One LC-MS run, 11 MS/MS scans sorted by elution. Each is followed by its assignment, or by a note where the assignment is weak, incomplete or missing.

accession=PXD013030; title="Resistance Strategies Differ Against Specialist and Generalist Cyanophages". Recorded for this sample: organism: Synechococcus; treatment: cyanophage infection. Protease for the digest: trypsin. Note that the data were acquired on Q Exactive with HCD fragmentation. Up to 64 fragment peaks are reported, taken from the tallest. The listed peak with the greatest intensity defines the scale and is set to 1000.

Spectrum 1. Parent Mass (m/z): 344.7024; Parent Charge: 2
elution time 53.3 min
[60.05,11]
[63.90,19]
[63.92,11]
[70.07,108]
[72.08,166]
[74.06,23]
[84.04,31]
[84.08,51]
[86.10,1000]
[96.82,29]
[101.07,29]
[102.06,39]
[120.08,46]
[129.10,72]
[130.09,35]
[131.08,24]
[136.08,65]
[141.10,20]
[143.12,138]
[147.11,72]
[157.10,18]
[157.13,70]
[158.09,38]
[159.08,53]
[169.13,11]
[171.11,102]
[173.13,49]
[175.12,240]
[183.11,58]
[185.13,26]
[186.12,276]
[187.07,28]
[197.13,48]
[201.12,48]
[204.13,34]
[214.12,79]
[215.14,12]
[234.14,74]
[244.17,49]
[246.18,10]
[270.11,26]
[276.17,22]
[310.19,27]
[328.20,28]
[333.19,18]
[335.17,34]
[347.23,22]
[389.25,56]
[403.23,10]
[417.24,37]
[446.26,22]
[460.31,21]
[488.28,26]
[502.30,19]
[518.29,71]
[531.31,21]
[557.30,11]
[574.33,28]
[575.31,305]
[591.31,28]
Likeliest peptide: (+57.02)-TIAAAGK (uncertain, 40%)
Assigned peaks: Imm-T at 74.06, Imm-K-NH3 at 84.08, Imm-L/I at 86.10, y_1-H2O at 129.10, y_1-NH3 at 130.09, a_1 at 131.08, y_1 at 147.11, b_1 at 159.08, y_2-H2O at 186.12, y_2 at 204.13, internal AAA at 214.12, a_2 at 244.17, y_4-H2O at 328.20, y_5 at 417.24

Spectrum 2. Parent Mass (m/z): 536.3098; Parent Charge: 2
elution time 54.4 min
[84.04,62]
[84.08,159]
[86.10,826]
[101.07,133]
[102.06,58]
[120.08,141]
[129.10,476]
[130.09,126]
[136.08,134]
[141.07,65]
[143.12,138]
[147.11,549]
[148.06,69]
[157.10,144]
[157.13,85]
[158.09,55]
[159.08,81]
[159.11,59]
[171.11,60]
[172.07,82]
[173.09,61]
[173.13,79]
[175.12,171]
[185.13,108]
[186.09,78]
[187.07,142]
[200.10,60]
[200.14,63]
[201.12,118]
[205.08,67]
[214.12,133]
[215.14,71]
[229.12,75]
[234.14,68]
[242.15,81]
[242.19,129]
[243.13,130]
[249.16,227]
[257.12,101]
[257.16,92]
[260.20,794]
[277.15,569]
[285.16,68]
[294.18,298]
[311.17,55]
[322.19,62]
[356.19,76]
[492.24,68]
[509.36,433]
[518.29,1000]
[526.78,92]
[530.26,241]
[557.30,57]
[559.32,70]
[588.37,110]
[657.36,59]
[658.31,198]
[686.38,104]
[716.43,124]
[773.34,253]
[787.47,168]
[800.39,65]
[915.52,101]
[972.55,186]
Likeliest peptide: VGGAAQTK(+27.99)AIK (favoured, 70%); or VGGAAQT(+27.99)KAIK (outside chance, 20%)
Same sequence; the site is what is uncertain.
Assigned peaks (best match): Imm-Q-NH3 at 84.04, Imm-K-NH3 at 84.08, Imm-L/I at 86.10, Imm-Q at 101.07, a_2 at 129.10, y_1-NH3 at 130.09, y_1 at 147.11, b_2 at 157.10, internal GGA at 186.09, internal GAA at 200.10, b_3 at 214.12, y_2-H2O at 242.19, internal GGAA at 257.12, a_4 at 257.16, y_2 at 260.20, b_4 at 285.16, b_5 at 356.19, y_5 at 588.37, y_6 at 716.43, y_7 at 787.47, y_9 at 915.52, y_10 at 972.55

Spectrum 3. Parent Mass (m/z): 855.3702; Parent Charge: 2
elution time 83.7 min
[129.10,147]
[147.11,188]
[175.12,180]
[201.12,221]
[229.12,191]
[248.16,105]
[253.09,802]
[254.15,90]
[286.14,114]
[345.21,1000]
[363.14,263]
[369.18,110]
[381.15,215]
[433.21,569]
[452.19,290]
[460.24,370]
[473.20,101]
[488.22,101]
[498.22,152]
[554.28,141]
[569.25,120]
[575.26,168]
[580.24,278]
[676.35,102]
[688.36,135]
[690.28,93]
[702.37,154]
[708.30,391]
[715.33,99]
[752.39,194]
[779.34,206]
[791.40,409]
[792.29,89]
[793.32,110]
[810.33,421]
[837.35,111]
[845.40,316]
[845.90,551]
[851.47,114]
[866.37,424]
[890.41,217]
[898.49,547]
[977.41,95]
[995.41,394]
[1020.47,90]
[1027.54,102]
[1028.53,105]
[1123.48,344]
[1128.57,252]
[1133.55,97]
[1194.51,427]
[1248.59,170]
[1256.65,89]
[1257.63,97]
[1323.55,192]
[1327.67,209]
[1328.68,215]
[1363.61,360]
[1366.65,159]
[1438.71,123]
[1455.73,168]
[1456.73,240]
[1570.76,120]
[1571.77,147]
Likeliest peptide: DLGTEAQESAGW(+31.99)GSNR (probable, 90%)
Chemical formula: C68H104N22O30; Bond coverage: 11 of 15
Assigned peaks: y_1 at 175.12, a_2 at 201.12, b_2 at 229.12, b_3 at 286.14, b_4-H2O at 369.18, y_4 at 433.21, b_6-H2O at 569.25, y_6 at 708.30, b_7 at 715.33, y_7 at 779.34, y_8 at 866.37, y_9-H2O at 977.41, y_9 at 995.41, y_10 at 1123.48, y_11 at 1194.51, y_12 at 1323.55

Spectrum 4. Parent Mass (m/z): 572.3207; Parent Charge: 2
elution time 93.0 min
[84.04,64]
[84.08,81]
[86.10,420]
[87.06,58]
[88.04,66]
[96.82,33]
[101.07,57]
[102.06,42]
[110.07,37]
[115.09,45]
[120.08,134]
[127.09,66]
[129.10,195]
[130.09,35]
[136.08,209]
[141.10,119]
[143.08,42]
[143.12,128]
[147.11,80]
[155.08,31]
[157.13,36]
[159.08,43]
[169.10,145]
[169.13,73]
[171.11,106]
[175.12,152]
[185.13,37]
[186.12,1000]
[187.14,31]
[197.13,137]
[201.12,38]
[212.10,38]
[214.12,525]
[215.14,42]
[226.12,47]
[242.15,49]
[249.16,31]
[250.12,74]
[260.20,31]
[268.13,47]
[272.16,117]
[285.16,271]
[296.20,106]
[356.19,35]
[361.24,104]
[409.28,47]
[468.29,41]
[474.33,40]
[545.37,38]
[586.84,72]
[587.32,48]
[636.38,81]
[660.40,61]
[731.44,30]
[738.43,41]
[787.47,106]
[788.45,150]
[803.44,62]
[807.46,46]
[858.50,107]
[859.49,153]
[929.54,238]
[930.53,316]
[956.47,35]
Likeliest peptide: NVAAGAN(+0.98)AITLK (secure, 99%)
Chemical formula: C49H86N14O17; Bond coverage: 10 of 11
Assigned peaks: Imm-K-NH3 at 84.08, Imm-L/I at 86.10, a_1 at 87.06, internal AA-CO at 115.09, y_1-H2O at 129.10, y_1-NH3 at 130.09, internal AA at 143.08, internal VA-CO at 143.12, y_1 at 147.11, internal AI-CO at 157.13, internal VA at 171.11, internal AI at 185.13, a_2 at 186.12, internal IT-CO at 187.14, internal IT-H2O at 197.13, b_2 at 214.12, internal IT at 215.14, internal VAA at 242.15, y_2 at 260.20, b_3-NH3 at 268.13, b_3 at 285.16, b_4 at 356.19, y_3 at 361.24, y_4 at 474.33, y_5 at 545.37, y_6 at 660.40, y_7 at 731.44, y_8 at 788.45, y_9 at 859.49, y_10 at 930.53

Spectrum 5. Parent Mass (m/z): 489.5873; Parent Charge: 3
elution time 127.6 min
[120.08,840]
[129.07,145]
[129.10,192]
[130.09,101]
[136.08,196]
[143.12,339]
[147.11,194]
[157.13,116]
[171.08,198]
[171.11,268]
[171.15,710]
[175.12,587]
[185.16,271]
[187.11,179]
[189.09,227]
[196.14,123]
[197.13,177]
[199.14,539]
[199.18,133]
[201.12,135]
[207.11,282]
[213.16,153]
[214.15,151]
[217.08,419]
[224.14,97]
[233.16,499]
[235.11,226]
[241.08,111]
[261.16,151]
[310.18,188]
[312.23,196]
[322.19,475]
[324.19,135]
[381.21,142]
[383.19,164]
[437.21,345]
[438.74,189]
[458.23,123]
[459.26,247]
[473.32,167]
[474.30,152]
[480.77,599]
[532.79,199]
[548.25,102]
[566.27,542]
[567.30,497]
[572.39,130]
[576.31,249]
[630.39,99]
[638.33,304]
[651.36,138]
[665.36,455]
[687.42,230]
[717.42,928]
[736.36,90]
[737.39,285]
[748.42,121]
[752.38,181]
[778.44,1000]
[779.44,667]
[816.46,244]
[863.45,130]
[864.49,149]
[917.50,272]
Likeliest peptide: TDVSFTEDVLK(+57.02)R (favoured, 75%)
Assigned peaks: Imm-F at 120.08, y_1 at 175.12, a_2 at 189.09, b_2 at 217.08, y_7++ at 459.26, y_3 at 473.32, y_8++ at 532.79, y_9-H2O++ at 567.30, y_4 at 572.39, y_9++ at 576.31, y_5 at 687.42, y_6 at 816.46, y_7 at 917.50

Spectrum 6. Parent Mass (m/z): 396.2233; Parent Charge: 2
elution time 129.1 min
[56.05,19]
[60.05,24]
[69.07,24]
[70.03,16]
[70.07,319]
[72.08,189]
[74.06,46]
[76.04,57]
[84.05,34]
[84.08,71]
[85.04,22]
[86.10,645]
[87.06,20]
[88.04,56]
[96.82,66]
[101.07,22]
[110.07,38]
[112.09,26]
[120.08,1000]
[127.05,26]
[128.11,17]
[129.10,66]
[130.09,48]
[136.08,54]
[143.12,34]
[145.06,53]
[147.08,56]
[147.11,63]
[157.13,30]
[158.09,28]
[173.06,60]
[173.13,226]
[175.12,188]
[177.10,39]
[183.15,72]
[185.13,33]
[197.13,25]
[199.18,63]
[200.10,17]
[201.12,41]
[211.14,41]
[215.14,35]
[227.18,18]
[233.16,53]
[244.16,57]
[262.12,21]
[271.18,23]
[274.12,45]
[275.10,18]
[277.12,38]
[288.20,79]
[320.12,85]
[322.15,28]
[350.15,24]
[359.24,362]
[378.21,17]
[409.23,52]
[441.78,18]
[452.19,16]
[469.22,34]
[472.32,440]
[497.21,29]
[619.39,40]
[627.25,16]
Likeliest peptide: DGFLALR (probable, 95%)
Chemical formula: C36H58N10O10; Bond coverage: 5 of 6; Cleavage: one end was not made by the enzyme
Assigned peaks: Imm-L/I at 86.10, a_1 at 88.04, Imm-R-NH3 at 112.09, Imm-F at 120.08, a_2 at 145.06, internal LA-CO at 157.13, y_1-NH3 at 158.09, b_2 at 173.06, y_1 at 175.12, internal LA at 185.13, y_2-NH3 at 271.18, y_2 at 288.20, b_3 at 320.12, y_3 at 359.24, y_4 at 472.32, y_5 at 619.39

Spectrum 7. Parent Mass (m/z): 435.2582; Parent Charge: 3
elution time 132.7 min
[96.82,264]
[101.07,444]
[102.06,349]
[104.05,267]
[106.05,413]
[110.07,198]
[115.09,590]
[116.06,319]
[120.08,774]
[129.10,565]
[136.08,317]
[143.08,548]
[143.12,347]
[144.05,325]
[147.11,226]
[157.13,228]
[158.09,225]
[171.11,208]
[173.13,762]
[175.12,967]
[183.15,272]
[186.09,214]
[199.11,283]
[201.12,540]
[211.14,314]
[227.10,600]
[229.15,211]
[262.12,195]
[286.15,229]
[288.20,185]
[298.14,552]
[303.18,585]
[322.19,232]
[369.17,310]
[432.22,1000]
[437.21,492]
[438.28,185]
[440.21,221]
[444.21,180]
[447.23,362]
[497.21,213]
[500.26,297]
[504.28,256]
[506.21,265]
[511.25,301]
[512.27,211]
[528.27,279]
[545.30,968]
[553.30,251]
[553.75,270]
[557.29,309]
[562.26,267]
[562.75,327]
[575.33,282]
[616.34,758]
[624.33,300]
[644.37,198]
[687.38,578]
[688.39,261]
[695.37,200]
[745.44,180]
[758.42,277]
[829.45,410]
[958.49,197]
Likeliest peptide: ANVFLKRGEIR with an M+1 precursor (uncertain, 60%)
Assigned peaks: Imm-E at 102.06, Imm-F at 120.08, a_2 at 158.09, y_1 at 175.12, b_2 at 186.09, y_2 at 288.20, b_4 at 432.22, b_5 at 545.30

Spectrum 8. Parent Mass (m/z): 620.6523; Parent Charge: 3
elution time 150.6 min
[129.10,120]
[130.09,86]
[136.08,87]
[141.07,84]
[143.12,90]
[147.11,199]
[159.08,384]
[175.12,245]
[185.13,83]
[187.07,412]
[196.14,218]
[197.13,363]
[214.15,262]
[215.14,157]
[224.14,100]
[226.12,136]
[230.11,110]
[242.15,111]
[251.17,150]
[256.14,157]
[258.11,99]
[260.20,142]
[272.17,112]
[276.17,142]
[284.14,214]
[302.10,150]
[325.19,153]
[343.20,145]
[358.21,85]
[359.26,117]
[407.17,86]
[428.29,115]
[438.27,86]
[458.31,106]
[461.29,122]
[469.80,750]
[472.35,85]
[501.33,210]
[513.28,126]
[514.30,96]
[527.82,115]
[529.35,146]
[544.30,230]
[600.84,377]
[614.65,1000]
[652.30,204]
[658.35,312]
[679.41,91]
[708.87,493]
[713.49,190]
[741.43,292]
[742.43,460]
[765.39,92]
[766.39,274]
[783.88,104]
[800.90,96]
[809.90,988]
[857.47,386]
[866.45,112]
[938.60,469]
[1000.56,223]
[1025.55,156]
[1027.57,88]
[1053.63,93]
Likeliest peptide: QLSDTDITEQIN(+0.98)GLRR (probable, 95%)
Chemical formula: C76H130N24O30; Bond coverage: 9 of 15
Assigned peaks: y_1 at 175.12, a_2 at 214.15, b_2-H2O at 224.14, b_2 at 242.15, y_4++ at 251.17, y_4 at 501.33, y_9++ at 544.30, y_10++ at 600.84, prec-H2O+++ at 614.65, y_11++ at 658.35, y_12++ at 708.87, y_13++ at 766.39, y_14-H2O++ at 800.90, y_14++ at 809.90, y_15++ at 866.45

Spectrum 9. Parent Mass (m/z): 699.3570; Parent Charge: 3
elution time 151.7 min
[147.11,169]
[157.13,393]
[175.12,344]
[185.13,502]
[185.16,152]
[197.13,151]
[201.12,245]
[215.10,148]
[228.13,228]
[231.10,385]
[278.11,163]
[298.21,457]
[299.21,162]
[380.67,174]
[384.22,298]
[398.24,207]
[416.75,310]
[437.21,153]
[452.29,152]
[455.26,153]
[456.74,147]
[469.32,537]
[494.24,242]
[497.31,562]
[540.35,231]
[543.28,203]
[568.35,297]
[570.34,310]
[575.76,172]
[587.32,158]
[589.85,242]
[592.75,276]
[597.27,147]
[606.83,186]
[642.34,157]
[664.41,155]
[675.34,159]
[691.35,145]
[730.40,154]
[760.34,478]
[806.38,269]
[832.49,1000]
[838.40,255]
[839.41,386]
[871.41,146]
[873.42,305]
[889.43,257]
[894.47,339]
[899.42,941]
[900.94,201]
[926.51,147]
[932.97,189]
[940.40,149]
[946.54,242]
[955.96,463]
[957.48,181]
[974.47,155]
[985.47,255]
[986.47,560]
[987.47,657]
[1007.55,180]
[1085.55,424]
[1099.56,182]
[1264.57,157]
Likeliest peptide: GRPGDNYLNYNPAYIAAVK (probable, 90%)
Chemical formula: C95H142N26O28; Bond coverage: 7 of 18; Cleavage: one end was not made by the enzyme
Assigned peaks: y_1 at 147.11, b_7++ at 380.67, y_8++ at 416.75, b_8++ at 437.21, b_9++ at 494.24, b_10++ at 575.76, internal PAYIAA at 587.32, b_6 at 597.27, b_7 at 760.34, y_8 at 832.49, b_8 at 873.42, y_17-H2O++ at 932.97, y_9 at 946.54, b_9 at 987.47, b_11 at 1264.57

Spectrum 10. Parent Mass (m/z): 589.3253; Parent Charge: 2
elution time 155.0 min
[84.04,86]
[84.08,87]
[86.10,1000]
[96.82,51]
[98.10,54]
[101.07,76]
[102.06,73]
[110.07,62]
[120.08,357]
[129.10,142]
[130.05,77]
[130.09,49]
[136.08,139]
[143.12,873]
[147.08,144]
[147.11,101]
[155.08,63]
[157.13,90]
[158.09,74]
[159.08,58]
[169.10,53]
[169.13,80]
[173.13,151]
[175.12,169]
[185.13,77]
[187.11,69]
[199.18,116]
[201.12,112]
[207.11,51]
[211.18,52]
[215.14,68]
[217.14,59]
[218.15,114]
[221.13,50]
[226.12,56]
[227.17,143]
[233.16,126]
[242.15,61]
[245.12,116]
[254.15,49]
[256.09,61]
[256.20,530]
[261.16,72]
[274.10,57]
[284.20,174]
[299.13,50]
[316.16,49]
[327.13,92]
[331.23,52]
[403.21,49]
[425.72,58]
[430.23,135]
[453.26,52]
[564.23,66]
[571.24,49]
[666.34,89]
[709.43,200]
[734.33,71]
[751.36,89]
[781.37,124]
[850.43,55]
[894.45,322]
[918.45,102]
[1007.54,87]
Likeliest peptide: (+57.02)-ILIDGYDIAK (probable, 85%)
Chemical formula: C54H88N12O17; Bond coverage: 7 of 9
Assigned peaks: Imm-K-NH3 at 84.08, Imm-L/I at 86.10, y_1-H2O at 129.10, y_1-NH3 at 130.09, Imm-Y at 136.08, a_1 at 143.12, y_1 at 147.11, internal IA-CO at 157.13, internal IA at 185.13, internal LI-CO at 199.18, y_2-NH3 at 201.12, y_2 at 218.15, internal LI at 227.17, a_2 at 256.20, b_2 at 284.20, y_3 at 331.23, y_6 at 666.34, y_7 at 781.37, y_8 at 894.45, y_9 at 1007.54

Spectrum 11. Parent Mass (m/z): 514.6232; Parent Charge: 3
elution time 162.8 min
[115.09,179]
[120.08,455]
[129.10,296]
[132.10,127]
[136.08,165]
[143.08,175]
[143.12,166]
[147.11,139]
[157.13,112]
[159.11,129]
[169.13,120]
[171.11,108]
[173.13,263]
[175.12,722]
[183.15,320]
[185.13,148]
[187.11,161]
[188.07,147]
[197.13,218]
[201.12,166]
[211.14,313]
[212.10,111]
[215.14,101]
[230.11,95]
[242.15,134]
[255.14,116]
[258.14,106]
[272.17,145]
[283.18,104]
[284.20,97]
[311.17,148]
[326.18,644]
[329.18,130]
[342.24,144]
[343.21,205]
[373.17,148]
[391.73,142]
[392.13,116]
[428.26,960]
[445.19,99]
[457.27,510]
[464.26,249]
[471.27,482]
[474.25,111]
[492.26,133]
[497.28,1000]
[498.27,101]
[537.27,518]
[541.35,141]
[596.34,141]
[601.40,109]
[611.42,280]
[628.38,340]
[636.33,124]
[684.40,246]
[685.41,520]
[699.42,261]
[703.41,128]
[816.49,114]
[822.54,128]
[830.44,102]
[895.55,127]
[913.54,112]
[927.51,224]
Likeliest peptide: AASVLTAPMASIGVPR with an M+1 precursor (secure, 99%)
Chemical formula: C67H117N19O20S; Bond coverage: 10 of 15
Assigned peaks: a_2 at 115.09, b_2 at 143.08, y_1 at 175.12, b_3-H2O at 212.10, b_3 at 230.11, y_2-NH3 at 255.14, internal ASV at 258.14, y_2 at 272.17, b_4-H2O at 311.17, b_4 at 329.18, y_4 at 428.26, y_9++ at 464.26, y_5 at 541.35, b_7-H2O at 596.34, y_6 at 628.38, y_7 at 699.42, y_9 at 927.51